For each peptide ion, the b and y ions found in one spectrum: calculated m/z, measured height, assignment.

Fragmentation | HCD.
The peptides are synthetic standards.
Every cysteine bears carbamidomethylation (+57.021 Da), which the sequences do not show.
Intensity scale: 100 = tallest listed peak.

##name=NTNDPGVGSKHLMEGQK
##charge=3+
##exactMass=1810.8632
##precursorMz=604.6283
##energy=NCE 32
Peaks
#1 (147.113 11) "y1"
#2 (216.098 18) "b2"
#3 (275.171 2) "y2"
#4 (332.193 7) "y3"
#5 (421.713 4) "y7²⁺"
#6 (445.168 2) "b4"
#7 (461.235 5) "y4"
#8 (554.263 1) "b11²⁺"
#9 (557.787 9) "y10²⁺"
#10 (592.276 8) "y5"
#11 (607.322 5) "y11²⁺"
#12 (635.832 11) "y12²⁺"
#13 (684.359 100) "y13²⁺"
#14 (705.360 6) "y6"
#15 (740.846 3) "b14²⁺"
#16 (741.872 7) "y14²⁺"
#17 (798.894 13) "y15²⁺"
#18 (842.419 8) "y7"
#19 (849.417 2) "y16²⁺"
#20 (1057.546 1) "y9"
#21 (1114.567 8) "y10"
#22 (1270.657 2) "y12"

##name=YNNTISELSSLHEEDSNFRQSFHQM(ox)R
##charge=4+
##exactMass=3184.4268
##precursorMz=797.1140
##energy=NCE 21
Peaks
#1 (278.114 40) "b2"
#2 (392.156 7) "b3"
#3 (493.204 20) "b4"
#4 (606.288 13) "b5"
#5 (751.003 13) "y18³⁺"
#6 (831.712 13) "y20³⁺"
#7 (860.723 100) "y21³⁺"
#8 (898.417 53) "y22³⁺"
#9 (932.100 27) "y23³⁺"
#10 (970.114 53) "y24³⁺"
#11 (1008.128 13) "y25³⁺"

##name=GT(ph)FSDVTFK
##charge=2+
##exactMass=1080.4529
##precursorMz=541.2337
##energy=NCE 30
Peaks
#1 (147.113 31) "y1"
#2 (239.043 3) "b2"
#3 (294.181 26) "y2"
#4 (395.229 20) "y3"
#5 (422.216 6) "y7²⁺"
#6 (494.297 24) "y4"
#7 (609.324 26) "y5"
#8 (696.356 100) "y6"
#9 (843.425 45) "y7"

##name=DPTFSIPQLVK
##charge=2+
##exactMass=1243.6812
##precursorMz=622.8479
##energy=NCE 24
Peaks
#1 (147.113 8) "y1"
#2 (213.087 12) "b2"
#3 (246.181 4) "y2"
#4 (314.135 34) "b3"
#5 (359.265 3) "y3"
#6 (461.203 15) "b4"
#7 (466.284 1) "y8²⁺"
#8 (487.324 1) "y4"
#9 (516.808 10) "y9²⁺"
#10 (548.235 13) "b5"
#11 (565.334 18) "y10²⁺"
#12 (584.377 68) "y5"
#13 (661.319 12) "b6"
#14 (697.461 18) "y6"
#15 (784.493 100) "y7"
#16 (886.430 2) "b8"
#17 (931.561 49) "y8"
#18 (999.515 3) "b9"
#19 (1032.609 25) "y9"
#20 (1098.583 6) "b10"